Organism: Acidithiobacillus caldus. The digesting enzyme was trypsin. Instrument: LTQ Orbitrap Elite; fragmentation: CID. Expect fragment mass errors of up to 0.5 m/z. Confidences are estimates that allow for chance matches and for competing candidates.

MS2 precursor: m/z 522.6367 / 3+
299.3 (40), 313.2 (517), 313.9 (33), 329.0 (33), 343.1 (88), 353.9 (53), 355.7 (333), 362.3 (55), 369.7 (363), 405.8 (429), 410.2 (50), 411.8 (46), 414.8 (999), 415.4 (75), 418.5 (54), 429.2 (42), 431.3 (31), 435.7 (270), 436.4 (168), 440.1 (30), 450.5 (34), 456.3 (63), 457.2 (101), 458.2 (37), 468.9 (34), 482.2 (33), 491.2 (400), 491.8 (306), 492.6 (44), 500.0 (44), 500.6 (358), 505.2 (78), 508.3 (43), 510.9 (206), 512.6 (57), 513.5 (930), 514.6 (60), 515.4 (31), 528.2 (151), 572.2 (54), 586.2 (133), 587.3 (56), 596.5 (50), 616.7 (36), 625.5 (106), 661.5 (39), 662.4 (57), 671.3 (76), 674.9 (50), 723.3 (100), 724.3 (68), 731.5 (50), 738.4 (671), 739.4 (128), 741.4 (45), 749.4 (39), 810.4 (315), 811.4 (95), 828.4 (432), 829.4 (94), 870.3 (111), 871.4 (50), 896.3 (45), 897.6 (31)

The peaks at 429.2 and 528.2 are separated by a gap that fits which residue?
Gap: 99.0 | Match: valine (V) | Residue mass: 99.1

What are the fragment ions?
731.5 y7 | 828.4 y8 +P | 414.8 y8^2+ | 429.2 b5 | 528.2 b6 +V | 313.2 b7^2+ +P | 738.4 b8 +L | 369.7 b8^2+ | 510.9 y10-18^2+ | 625.5 b13^2+ or b7 | 739.4 b8 13C | 829.4 y8 13C

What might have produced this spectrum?
AKGGDVPLPTDVVVAK
Assignment confidence: 0.99
Other candidates: none

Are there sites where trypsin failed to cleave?
Yes: after K2 (1 in all).

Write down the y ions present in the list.
y7 and y8.

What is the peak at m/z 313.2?
Peak m/z 313.2 -> b7^2+: the first 7 residues (AKGGDVP), charge 2+.